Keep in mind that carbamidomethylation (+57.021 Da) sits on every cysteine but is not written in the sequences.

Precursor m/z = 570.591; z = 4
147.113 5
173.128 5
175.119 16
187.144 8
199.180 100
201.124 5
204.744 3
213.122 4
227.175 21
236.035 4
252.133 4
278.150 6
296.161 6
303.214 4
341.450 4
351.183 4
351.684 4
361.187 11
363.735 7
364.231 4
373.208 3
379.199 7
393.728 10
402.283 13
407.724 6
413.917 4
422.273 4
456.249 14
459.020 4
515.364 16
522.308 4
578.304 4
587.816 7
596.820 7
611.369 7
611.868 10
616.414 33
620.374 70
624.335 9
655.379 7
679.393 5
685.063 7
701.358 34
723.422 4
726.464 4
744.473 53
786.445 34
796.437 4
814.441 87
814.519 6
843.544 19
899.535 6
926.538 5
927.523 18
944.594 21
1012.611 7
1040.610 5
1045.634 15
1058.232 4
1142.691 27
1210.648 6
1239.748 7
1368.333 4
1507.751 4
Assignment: LISSLREQLPPTTVQTIVKR
Conf.: 99%
Mods: none
Theoretical neutral mass: 2278.3373 Da
Share of listed intensity explained: 62%
Bonds covered: 13 of 19
Taxon: Homo sapiens
Precursor neutral mass: 2278.335 Da
Stretches of unproven order: S3-Q8
Fragment annotation: 173.128 = internal-IS-CO; 175.119 = y1; 199.180 = a2; 201.124 = internal-IS; 227.175 = b2; 278.150 = internal-PPT-H2O; 296.161 = internal-PPT; 303.214 = y2; 363.735 = y6-H2O^2+; 364.231 = y6-NH3^2+; 402.283 = y3; 413.917 = y11^3+; 422.273 = y7^2+; 515.364 = y4; 611.369 = y11-H2O^2+; 611.868 = y11-NH3^2+; 616.414 = y5; 620.374 = y11^2+; 624.335 = internal-PPTTVQ; 685.063 = y18^3+; 726.464 = y6-H2O; 744.473 = y6; 843.544 = y7; 899.535 = a8; 927.523 = b8; 944.594 = y8; 1012.611 = a9; 1040.610 = b9; 1045.634 = y9; 1142.691 = y10; 1239.748 = y11

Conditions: The enzyme used for digestion was trypsin. Mass spectrometer used: Orbitrap Fusion.